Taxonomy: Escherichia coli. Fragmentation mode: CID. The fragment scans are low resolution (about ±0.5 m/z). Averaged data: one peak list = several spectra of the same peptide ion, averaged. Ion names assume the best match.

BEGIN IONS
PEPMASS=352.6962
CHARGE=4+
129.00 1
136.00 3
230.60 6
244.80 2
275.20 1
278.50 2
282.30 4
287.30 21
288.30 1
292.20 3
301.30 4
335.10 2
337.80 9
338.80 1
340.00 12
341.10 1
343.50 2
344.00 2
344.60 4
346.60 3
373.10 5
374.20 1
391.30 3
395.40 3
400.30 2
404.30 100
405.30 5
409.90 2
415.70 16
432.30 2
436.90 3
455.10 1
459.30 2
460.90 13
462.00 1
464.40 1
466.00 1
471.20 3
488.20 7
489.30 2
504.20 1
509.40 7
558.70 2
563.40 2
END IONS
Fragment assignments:
y6++: 404.30
y7++: 460.90
y8++: 509.40
y8+++: 340.00
y10+++: 415.70
b2: 292.20
b3: 391.30
b4: 488.20
b5++: 301.30
y5-H2O++: 337.80
b4 iso1: 489.30
Proposed peptide: YKVPLDEYPKR
Conf.: 0.99
Mods: none; Calculated monoisotopic mass: 1406.7558 Da